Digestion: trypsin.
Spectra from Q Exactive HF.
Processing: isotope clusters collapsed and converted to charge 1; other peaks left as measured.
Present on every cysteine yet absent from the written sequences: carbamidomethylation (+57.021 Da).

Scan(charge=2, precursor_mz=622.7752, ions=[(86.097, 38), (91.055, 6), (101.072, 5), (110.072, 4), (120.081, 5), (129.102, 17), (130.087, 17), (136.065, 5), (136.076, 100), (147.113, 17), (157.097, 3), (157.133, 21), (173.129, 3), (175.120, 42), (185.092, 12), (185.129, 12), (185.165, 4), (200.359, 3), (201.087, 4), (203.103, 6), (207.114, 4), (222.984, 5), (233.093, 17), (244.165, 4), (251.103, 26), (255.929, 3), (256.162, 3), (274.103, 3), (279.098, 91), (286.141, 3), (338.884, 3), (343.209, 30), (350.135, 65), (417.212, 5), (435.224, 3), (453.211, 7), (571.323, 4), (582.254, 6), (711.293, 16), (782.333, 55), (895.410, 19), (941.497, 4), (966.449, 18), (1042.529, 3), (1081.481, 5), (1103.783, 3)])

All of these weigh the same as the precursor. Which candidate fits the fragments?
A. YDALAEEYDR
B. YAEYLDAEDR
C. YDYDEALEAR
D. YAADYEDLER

A, peptide YDALAEEYDR. Count of matched b and y ions: 10 for A, 2 for B, 4 for C and 2 for D.

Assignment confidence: 0.99
Marked peaks: 86.097 -> L/I immonium; 136.076 -> Y immonium; 157.133 -> internal AL-CO; 175.120 -> y1; 185.129 -> internal AL; 201.087 -> internal AE; 251.103 -> a2; 279.098 -> b2; 350.135 -> b3; 453.211 -> y3; 582.254 -> y4; 711.293 -> y5; 782.333 -> y6; 895.410 -> y7; 966.449 -> y8; 1081.481 -> y9